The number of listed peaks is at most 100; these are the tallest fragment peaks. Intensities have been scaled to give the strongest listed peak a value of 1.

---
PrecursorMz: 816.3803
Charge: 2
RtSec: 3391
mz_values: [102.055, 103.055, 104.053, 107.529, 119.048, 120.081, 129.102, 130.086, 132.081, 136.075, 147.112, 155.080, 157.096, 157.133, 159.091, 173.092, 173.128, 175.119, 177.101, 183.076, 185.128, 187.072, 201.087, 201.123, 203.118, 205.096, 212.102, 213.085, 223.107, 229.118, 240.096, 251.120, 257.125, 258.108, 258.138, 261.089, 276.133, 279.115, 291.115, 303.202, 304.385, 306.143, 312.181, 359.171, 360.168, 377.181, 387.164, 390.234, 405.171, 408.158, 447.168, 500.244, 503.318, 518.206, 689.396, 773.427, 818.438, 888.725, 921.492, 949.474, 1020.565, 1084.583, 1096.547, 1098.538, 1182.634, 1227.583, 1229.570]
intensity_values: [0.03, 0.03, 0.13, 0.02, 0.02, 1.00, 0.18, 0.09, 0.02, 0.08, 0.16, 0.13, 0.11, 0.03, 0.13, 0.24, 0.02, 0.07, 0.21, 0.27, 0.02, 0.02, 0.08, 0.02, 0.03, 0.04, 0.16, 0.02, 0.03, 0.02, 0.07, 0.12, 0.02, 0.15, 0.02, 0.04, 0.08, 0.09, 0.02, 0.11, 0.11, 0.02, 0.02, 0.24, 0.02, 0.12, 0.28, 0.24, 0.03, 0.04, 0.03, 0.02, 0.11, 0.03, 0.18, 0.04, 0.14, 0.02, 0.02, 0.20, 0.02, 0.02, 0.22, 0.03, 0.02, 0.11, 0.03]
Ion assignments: 147.112 y1 +K | 303.202 y3 +GV | 390.234 y4 +S | 503.318 y5 +L | 689.396 y6 +W | 818.438 y7 +E | 949.474 y8 +M | 1096.547 y9 +F | 1227.583 y10 +M | 201.087 b2 +EA | 258.108 b3 +G | 129.102 y1-H2O | 130.086 y1-NH3 | 183.076 b2-H2O | 240.096 b3-H2O | 387.164 b4-H2O | 518.206 b5-H2O | 102.055 a1 | 173.092 a2 | 157.096 internal-GV | 173.128 internal-LS-CO | 177.101 internal-GF-CO | 201.123 internal-LS | 205.096 internal-GF | 251.120 internal-FM-CO | 261.089 internal-ME | 276.133 internal-AGF | 279.115 internal-FM | 408.158 internal-FME | 447.168 internal-MEW | 104.053 imm(M) | 120.081 imm(F) | 159.091 imm(W)
Plausible peptides:
1. EAGFMFMEWLSGVK - 99%
PTMs: none; Elemental formula: C76H110N16O20S2; Explained intensity: 76%; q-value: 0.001; Protein match: Uncharacterized protein (PCOR1329_LOCUS22597, A0ABN9RPS4); Neutral mass: 1630.746 Da; Order not fixed by the main ion series: E1-A2, G12-V13

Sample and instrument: Source species: Prorocentrum donghaiense. The sample: material: cells (field phytoplankton); setting: coastal sea, dinoflagellate bloom area; extract: tryptic peptides, high-pH reversed-phase fraction. Digested with trypsin. MS instrument: Q Exactive HF | fragmentation: HCD.